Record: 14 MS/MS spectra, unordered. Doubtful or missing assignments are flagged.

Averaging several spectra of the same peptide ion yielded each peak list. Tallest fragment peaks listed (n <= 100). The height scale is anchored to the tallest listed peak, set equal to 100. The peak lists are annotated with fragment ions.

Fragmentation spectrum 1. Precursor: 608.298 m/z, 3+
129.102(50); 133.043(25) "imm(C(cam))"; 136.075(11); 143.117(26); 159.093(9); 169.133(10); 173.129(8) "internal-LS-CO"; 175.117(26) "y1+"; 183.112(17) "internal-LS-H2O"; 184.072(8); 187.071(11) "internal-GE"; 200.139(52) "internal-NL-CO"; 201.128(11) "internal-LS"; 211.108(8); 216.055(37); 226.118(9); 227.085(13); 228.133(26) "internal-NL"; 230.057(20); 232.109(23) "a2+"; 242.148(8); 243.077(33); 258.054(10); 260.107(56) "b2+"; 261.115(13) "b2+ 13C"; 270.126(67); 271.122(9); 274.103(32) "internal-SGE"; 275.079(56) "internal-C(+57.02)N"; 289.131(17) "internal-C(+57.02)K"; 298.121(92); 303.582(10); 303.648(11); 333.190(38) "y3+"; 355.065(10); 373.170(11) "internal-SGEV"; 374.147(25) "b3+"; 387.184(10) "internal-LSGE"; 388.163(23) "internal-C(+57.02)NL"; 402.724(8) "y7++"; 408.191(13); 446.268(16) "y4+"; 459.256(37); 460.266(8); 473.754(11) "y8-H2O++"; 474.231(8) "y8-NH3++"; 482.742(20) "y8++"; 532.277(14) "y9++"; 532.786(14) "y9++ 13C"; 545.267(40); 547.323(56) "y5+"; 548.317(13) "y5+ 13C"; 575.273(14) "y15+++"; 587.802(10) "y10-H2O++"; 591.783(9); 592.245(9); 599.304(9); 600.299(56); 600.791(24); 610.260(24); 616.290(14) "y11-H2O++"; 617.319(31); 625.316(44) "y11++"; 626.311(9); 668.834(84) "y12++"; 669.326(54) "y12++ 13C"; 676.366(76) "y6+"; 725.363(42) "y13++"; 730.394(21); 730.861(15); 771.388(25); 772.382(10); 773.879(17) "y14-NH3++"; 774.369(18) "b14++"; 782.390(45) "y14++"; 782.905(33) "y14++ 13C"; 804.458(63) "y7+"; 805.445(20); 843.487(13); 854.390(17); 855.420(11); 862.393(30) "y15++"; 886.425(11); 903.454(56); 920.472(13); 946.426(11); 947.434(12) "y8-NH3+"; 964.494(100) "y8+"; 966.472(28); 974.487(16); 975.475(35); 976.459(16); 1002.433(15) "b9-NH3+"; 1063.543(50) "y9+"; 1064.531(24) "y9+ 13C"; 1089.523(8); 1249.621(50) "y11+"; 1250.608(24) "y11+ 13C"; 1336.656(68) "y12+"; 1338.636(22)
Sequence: VC(+57.02)NLSGEVC(+57.02)KETLGTR (99%)

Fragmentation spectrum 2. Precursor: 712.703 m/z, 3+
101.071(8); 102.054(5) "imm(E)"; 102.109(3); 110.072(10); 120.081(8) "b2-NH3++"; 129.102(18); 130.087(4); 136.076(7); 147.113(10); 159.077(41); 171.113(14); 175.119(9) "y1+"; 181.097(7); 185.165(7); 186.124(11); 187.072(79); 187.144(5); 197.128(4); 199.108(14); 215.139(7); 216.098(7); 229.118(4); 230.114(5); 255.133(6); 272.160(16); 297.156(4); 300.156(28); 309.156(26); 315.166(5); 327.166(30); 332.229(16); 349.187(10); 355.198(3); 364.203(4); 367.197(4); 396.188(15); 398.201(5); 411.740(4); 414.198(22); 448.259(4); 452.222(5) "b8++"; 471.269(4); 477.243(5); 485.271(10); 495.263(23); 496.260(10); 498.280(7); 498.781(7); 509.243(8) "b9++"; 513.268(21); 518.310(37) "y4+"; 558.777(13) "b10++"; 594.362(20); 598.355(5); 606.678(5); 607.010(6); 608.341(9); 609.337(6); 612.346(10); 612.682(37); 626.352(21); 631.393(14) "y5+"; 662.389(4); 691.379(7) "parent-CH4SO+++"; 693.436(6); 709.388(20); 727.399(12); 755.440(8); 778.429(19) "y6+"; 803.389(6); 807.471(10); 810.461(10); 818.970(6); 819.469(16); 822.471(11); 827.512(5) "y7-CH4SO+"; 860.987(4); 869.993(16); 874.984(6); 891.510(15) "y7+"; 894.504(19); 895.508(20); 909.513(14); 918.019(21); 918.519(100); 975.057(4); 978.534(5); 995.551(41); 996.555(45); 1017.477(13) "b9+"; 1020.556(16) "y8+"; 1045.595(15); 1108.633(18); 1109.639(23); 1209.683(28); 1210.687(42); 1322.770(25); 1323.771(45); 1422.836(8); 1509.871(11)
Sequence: VRNDM(+15.99)GLTNVEIM(+15.99)IPFVR (90%)

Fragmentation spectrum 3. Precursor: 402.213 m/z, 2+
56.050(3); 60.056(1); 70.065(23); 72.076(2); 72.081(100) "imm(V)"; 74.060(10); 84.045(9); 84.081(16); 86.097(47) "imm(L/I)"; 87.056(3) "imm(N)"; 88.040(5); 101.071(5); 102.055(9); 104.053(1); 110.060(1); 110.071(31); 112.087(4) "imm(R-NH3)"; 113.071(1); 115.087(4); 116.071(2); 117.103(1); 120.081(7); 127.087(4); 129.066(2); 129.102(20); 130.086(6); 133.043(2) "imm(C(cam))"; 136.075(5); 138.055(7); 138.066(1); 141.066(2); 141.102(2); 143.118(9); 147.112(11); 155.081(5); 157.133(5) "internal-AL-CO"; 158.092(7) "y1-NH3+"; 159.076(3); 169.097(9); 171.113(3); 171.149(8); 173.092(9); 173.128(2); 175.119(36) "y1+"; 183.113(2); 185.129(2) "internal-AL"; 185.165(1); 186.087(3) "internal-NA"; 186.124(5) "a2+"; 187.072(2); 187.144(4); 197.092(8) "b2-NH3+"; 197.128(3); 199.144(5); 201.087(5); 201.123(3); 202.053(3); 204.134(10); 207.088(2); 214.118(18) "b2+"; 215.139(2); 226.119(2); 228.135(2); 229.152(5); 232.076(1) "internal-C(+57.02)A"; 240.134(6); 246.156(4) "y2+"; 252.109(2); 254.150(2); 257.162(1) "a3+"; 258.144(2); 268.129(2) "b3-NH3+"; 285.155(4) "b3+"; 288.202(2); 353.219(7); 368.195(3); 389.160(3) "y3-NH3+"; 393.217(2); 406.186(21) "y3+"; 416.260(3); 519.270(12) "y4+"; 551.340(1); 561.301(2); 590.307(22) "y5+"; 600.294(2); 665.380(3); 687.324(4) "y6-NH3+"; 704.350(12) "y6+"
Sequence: VNALC(+57.02)AR (99%)

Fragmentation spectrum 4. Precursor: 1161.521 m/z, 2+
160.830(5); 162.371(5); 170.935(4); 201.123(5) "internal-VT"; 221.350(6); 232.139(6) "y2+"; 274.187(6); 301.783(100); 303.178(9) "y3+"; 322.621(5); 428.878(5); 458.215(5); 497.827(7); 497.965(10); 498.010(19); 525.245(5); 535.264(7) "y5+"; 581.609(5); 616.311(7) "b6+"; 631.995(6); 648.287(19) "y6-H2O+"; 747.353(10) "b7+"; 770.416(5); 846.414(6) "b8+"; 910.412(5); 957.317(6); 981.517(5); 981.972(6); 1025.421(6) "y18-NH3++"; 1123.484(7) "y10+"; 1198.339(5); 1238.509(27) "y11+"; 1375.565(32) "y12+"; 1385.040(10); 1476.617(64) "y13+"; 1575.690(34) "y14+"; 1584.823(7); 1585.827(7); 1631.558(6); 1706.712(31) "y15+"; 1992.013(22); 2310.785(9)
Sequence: VGVTC(+57.02)VMVTHDQEEAMTMAGR (90%)

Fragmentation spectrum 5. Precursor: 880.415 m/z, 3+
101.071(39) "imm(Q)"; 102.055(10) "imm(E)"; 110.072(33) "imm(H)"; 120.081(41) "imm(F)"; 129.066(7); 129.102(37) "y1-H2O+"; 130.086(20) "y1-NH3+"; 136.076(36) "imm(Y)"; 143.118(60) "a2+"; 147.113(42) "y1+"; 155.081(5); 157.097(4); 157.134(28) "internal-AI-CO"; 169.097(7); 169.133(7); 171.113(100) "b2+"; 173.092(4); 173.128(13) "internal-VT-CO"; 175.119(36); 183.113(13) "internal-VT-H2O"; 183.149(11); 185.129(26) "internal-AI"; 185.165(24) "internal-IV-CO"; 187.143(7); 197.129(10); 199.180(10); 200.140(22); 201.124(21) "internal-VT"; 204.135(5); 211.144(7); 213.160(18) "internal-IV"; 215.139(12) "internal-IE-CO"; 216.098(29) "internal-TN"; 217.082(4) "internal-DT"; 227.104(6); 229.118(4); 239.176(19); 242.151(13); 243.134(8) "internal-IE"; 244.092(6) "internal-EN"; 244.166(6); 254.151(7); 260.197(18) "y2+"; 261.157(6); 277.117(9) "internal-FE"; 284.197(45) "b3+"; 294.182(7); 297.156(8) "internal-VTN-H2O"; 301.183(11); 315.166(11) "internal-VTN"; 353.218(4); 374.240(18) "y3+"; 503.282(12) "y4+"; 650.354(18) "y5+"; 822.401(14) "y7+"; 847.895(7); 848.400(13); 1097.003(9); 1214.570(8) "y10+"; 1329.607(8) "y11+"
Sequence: VAIVTNIEADHM(+15.99)DTYQGDFENLK (90%)

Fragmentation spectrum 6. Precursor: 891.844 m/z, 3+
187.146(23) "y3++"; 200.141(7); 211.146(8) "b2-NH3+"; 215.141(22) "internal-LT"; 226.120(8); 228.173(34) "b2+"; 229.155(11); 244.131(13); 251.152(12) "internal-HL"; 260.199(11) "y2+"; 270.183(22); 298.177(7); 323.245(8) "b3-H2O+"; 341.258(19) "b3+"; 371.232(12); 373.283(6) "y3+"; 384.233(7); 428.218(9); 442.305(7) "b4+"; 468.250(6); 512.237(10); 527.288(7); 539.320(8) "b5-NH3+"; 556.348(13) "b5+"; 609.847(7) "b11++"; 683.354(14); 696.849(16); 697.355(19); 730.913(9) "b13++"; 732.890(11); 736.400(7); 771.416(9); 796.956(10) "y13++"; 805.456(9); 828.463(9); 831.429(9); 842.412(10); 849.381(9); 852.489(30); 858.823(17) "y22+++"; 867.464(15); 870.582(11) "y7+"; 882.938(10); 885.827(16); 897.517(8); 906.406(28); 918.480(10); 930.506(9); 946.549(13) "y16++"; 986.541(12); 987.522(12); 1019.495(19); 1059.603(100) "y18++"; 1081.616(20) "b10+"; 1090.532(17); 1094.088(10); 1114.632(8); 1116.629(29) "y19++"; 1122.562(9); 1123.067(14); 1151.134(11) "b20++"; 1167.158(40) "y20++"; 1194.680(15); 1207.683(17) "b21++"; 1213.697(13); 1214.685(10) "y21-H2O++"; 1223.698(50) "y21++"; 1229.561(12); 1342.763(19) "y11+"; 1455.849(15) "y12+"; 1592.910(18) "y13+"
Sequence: VKLTNPEVTVHLEVEDDRLLLIK (99%)

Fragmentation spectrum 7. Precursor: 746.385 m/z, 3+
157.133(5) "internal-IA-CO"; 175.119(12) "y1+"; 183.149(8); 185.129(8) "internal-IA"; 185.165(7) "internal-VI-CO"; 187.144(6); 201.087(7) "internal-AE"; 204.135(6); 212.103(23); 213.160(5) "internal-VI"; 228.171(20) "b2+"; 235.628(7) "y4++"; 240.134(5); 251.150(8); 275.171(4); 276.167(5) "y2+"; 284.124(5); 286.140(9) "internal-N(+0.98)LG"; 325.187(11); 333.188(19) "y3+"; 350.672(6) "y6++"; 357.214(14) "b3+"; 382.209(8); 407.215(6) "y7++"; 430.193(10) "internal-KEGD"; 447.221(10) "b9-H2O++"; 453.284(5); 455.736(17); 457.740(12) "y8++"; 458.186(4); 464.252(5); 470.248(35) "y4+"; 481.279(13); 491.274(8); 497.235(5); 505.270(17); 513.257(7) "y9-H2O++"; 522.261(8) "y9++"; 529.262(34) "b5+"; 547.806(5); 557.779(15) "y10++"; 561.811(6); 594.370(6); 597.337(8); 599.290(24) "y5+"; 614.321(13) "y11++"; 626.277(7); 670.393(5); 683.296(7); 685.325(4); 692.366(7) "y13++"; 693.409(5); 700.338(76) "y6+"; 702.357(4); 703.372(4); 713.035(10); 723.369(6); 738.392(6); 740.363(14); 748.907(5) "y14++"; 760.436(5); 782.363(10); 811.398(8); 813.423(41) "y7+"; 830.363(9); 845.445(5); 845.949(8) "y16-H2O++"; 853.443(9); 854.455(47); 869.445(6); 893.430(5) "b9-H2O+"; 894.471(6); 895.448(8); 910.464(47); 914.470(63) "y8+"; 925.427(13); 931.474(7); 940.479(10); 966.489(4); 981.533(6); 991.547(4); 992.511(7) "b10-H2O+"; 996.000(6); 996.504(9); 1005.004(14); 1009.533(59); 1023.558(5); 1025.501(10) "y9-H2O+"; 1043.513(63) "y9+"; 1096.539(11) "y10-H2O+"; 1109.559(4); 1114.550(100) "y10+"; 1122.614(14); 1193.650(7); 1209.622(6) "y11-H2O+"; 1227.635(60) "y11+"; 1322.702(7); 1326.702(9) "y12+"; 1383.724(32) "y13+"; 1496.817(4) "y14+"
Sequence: VKEGDPN(+0.98)LGVIAETLTEHGTR (99%)

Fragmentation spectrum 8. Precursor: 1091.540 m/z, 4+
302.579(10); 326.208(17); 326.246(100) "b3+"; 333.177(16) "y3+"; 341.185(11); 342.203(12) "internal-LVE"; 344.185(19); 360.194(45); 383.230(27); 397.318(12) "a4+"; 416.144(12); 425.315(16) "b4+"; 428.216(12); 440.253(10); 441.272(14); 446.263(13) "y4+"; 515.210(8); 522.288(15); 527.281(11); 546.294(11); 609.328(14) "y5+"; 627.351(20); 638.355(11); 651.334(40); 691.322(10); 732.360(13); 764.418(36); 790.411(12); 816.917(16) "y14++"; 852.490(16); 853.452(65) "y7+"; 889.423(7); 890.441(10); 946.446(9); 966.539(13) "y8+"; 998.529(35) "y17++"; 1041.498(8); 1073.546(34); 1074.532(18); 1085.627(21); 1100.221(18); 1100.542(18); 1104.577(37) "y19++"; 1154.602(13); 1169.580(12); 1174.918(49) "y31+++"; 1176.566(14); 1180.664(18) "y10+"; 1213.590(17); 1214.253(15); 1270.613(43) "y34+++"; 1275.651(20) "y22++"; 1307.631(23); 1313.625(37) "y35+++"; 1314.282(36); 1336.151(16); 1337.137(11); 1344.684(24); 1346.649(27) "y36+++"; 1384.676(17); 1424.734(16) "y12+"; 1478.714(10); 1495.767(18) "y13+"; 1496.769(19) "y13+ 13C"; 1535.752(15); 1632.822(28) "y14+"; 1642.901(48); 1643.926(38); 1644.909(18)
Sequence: VLLVEGN(+0.98)DPQGTASMYHGWVPDLHIHAEDTLLPFYLGEK (90%)

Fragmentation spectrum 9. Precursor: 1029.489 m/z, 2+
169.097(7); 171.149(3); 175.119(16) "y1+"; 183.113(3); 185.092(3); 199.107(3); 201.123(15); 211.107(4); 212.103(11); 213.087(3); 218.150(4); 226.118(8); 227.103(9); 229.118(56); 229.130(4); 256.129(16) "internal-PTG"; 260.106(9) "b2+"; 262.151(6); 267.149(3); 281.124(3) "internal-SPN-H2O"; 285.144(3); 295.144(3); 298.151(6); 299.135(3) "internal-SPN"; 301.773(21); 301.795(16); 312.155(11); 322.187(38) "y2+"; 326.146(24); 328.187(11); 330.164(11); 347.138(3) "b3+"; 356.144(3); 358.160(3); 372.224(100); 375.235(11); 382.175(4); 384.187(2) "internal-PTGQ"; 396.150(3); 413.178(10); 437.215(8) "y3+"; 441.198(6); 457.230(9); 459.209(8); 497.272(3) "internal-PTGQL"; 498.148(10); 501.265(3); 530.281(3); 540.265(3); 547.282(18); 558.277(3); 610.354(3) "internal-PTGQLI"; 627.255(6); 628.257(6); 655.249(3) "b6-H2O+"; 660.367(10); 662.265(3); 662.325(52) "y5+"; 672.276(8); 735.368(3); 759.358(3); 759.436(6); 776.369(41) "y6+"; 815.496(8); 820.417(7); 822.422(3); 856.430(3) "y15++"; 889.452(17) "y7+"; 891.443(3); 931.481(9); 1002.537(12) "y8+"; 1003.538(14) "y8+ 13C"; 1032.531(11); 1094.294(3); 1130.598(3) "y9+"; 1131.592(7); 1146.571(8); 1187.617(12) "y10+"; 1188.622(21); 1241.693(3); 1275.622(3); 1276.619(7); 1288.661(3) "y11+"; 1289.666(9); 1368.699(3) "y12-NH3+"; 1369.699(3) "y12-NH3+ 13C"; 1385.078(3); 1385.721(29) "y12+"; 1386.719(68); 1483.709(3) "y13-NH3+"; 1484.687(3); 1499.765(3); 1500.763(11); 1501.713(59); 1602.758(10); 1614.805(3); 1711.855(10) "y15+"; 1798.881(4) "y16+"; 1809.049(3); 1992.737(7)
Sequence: VC(+57.02)SPNN(+0.98)PTGQLINPQDFR (50%); alternatively VC(+57.02)SPNNPTGQ(+0.98)LINPQDFR (35%); alternatively VC(+57.02)SPN(+0.98)NPTGQLINPQDFR (10%)

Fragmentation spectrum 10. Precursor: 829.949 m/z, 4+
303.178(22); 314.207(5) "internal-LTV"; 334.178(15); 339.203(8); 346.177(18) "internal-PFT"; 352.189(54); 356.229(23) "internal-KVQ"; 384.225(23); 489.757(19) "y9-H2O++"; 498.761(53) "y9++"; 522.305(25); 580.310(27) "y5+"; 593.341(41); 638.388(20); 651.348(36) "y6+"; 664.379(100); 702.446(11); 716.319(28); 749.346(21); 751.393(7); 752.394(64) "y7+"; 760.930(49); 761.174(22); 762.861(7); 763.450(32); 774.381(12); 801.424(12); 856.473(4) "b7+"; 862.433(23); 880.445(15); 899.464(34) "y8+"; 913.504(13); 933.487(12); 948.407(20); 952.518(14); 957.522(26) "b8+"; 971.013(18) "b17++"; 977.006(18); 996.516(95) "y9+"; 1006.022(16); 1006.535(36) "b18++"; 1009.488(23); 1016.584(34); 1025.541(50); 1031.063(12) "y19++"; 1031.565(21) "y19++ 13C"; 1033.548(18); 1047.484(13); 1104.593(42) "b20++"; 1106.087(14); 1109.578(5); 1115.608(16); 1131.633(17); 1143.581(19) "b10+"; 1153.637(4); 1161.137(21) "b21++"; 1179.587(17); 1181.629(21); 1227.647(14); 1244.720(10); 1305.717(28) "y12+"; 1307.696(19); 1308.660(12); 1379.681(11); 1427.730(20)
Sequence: VTKVQNWTDALFSLTVHAPVLPFTAGQFTK (90%)

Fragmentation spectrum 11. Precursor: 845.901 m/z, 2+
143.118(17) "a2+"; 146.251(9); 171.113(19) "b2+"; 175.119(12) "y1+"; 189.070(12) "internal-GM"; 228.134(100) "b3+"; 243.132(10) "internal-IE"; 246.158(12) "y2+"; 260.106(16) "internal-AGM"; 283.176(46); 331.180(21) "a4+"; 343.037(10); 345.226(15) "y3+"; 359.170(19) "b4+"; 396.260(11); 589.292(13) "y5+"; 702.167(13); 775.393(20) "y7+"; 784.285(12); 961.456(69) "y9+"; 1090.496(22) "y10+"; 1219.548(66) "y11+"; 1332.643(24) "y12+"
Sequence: VAGMIEEGESVEDVAR (99%)

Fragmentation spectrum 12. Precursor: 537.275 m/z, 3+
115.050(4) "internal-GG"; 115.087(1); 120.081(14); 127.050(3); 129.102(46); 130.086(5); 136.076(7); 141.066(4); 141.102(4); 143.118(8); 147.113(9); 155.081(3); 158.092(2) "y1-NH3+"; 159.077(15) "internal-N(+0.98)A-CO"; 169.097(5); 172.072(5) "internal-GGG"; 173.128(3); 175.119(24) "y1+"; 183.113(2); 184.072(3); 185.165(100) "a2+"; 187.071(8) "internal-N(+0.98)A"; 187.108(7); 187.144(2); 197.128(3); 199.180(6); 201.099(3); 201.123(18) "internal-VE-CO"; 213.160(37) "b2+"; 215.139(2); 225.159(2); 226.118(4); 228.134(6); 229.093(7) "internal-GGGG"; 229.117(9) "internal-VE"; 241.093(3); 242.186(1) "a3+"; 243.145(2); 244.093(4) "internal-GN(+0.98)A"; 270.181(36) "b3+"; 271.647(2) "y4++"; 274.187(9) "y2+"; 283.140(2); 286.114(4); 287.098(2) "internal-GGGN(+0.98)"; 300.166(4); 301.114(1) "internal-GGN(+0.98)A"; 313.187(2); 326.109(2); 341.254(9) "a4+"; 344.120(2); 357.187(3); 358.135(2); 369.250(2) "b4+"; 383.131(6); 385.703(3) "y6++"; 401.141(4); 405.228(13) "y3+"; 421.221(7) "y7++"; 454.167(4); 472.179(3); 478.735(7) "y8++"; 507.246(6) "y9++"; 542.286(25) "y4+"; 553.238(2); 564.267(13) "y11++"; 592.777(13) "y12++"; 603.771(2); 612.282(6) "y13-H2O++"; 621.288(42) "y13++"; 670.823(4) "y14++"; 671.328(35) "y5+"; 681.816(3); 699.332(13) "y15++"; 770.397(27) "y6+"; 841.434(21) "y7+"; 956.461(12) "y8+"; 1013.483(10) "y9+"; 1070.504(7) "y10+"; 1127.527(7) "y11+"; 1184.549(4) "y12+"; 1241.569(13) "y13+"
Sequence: VIGVGGGGGN(+0.98)AVEHMVR (99%)

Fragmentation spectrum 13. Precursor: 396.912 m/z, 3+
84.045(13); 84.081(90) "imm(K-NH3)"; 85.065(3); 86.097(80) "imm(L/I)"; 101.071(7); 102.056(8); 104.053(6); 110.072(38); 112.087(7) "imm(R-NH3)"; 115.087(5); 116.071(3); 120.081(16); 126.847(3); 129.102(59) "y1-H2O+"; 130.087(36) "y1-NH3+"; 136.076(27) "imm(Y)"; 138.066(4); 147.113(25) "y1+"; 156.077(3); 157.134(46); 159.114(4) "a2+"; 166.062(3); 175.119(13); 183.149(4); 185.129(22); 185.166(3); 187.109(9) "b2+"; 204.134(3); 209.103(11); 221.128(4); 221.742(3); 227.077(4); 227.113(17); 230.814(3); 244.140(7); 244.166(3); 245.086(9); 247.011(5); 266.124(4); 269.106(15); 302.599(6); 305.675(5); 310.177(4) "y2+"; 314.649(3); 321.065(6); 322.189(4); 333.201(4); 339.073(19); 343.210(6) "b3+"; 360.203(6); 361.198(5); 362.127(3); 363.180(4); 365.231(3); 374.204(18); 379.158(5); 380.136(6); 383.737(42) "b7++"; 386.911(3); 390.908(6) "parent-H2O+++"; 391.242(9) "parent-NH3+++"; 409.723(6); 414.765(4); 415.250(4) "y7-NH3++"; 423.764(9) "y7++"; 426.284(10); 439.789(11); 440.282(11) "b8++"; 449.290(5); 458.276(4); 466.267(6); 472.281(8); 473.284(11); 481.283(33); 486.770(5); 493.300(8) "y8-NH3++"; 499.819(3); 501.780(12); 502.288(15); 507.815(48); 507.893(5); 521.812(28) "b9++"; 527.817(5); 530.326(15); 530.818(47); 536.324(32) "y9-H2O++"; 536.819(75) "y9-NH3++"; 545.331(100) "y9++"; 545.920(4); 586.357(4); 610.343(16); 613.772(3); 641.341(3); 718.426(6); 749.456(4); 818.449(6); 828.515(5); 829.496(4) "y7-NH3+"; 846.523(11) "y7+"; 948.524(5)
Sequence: VSRPGLRIYK (99%)

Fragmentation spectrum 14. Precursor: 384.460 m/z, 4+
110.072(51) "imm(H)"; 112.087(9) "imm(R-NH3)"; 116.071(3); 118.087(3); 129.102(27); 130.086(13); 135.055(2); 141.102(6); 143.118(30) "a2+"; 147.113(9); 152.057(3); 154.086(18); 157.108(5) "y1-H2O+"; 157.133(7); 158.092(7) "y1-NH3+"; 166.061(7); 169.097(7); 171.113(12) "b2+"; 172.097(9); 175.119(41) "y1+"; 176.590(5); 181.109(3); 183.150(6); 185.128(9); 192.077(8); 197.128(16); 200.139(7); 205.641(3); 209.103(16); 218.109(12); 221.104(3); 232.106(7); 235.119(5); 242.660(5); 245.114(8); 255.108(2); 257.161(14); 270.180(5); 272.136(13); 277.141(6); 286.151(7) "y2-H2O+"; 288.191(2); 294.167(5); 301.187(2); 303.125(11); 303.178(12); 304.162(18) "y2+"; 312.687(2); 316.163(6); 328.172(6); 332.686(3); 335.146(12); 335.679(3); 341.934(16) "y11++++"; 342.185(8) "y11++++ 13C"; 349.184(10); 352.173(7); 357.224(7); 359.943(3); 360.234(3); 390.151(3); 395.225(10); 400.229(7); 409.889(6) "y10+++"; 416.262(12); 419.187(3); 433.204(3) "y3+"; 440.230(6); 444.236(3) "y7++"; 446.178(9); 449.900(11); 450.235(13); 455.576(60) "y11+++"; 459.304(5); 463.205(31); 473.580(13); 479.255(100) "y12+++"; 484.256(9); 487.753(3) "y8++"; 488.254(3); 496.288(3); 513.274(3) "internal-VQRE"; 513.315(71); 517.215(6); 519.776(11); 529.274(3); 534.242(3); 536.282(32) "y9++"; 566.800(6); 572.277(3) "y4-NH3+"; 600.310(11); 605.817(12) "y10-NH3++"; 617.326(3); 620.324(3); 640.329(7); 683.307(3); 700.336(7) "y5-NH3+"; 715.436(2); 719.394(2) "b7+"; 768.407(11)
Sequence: VAHRPSAVQREER (99%)

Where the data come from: Species: Escherichia coli. Ions fragmented via HCD.